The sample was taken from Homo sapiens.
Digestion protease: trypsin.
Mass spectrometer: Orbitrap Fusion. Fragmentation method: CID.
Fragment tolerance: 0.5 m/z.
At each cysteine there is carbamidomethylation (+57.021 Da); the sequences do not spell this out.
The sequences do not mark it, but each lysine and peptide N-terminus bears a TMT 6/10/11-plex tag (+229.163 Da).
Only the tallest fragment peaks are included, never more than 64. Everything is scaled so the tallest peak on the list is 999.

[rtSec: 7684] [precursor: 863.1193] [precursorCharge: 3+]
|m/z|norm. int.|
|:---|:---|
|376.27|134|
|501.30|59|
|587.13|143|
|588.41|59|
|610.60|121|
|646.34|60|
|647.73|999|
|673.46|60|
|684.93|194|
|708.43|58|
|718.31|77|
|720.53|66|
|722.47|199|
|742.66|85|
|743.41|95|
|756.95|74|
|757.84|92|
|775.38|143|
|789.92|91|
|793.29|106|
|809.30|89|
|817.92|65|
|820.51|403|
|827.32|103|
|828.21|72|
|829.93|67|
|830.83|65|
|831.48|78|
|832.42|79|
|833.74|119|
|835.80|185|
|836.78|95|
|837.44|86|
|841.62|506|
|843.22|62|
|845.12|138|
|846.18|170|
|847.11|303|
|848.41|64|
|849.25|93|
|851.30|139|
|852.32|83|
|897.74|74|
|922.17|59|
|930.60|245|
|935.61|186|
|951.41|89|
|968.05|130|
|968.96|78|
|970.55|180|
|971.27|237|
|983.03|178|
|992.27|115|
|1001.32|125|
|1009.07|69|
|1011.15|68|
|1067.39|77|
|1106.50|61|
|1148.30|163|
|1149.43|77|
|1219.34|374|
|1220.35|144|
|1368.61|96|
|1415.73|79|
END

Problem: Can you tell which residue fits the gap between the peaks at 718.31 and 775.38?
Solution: The gap is 57.07, which matches glycine (G), residue mass 57.02.

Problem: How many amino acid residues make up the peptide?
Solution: 22 residues long.

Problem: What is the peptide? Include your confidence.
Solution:
1) VGSTDAGIAFAPVYSM(ox)GAPSSK: confident, 99%

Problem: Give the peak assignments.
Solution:
376.27 → y_1
610.60 → b_11++
684.93 → y_11++
708.43 → b_13++
718.31 → y_5
720.53 → y_12++
775.38 → y_6
789.92 → b_14++
820.51 → y_14-H2O++
833.74 → b_15++
930.60 → b_8
935.61 → b_17++
971.27 → b_18++
1001.32 → b_9
1106.50 → b_21++
1219.34 → b_11
1220.35 → b_11 isotope
1368.61 → y_11
1415.73 → b_13

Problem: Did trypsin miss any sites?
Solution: Count: 0.

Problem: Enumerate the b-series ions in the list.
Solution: b8, b9, b11, b13, b14, b15, b17, b18 and b21.

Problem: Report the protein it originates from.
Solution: Probable JmjC domain-containing histone demethylation protein 2C (JMJD1C, Q15652), residues 2079 to 2100.